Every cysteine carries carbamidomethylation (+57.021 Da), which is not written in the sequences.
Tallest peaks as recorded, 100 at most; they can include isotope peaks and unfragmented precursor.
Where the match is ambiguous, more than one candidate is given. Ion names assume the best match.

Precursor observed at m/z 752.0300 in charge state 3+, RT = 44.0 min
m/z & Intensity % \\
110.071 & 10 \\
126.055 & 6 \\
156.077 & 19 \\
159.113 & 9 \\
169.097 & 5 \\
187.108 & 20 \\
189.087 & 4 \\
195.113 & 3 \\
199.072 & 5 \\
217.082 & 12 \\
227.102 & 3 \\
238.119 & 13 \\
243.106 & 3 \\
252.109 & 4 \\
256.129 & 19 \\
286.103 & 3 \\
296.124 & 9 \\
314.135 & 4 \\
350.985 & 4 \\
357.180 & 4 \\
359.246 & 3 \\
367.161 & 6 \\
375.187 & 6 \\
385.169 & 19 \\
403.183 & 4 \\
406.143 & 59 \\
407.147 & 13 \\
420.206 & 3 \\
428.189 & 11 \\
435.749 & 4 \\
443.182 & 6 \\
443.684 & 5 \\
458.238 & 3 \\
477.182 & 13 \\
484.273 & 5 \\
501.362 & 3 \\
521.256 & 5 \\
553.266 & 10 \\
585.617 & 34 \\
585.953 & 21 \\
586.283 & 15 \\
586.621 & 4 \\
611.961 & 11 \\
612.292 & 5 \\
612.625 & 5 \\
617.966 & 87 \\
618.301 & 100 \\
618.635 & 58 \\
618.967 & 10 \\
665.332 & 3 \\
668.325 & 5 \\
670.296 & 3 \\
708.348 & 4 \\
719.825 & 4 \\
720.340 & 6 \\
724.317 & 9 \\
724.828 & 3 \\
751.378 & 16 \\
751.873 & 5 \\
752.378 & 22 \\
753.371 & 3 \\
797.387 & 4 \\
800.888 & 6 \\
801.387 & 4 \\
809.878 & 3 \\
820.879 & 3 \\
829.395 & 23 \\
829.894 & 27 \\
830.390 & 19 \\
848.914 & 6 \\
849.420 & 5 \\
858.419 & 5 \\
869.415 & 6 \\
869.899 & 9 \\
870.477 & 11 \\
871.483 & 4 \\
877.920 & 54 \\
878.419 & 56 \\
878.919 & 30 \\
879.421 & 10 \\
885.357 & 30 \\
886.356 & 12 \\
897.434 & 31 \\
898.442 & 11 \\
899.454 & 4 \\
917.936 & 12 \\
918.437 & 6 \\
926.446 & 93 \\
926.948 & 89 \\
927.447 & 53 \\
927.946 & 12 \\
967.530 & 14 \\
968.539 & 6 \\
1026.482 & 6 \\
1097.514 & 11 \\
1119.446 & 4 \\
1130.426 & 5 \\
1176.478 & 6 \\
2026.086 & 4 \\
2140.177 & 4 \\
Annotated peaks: 156.077 y1 | 428.189 y4 | 885.357 y9 | 443.182 y9(2+) | 1176.478 y12 | 724.317 y15(2+) | 829.395 y17(2+) | 877.920 y18(2+) | 926.446 y19(2+) | 187.108 b2 | 403.183 b4 | 252.109 y2-H2O | 820.879 y17-NH3(2+) | 869.415 y18-NH3(2+) | 917.936 y19-NH3(2+) | 169.097 b2-H2O | 256.129 b3-H2O | 385.169 b4-H2O | 159.113 a2 | 375.187 a4 | 189.087 internal SE-CO | 195.113 internal PP | 199.072 internal SE-H2O | 217.082 internal SE | 227.102 internal EP | 296.124 internal SEP-H2O | 314.135 internal SEP | 110.071 imm H | 443.684 y9(2+) isotope | 829.894 y17(2+) isotope | 830.390 y17(2+) 2nd isotope | 878.419 y18(2+) isotope | 878.919 y18(2+) 2nd isotope | 879.421 y18(2+) 3rd isotope | 886.356 y9 isotope | 918.437 y19-NH3(2+) isotope | 926.948 y19(2+) isotope | 927.447 y19(2+) 2nd isotope | 927.946 y19(2+) 3rd isotope
Possible sequences:
- VSSEPPPLSLAGPHPGMGDASNH	99%
Mods: none; Formula: C96H148N28O33S; Precursor error: +8.7 ppm; Neutral mass: 2253.068 Da; Residues whose order the peaks leave open: V1-S2, S3-E4, P7-L8, S9-A11, G12-H14, P15-D19, A20-N22

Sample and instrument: Source organism: Homo sapiens. Fragmentation mode: HCD.